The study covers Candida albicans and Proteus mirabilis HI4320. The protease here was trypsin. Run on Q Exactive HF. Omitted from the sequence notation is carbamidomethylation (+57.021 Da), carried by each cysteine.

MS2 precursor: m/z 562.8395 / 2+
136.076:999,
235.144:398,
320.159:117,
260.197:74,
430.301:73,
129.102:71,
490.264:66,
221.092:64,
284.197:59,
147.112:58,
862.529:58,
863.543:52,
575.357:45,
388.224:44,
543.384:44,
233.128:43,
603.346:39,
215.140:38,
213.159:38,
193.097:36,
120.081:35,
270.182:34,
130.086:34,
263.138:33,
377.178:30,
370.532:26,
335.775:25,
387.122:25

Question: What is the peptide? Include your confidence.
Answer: YVGYVLGIIK
Conf.: confident
Other candidates: n/a

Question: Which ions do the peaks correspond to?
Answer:
129.102  y1-H2O
130.086  y1-NH3
136.076  Y immonium
147.112  y1
193.097  GY-CO internal
213.159  VL internal
221.092  GY internal
235.144  a2
260.197  y2
263.138  b2
270.182  VLG internal
284.197  LGI internal
320.159  b3
430.301  y4
543.384  y5
862.529  y8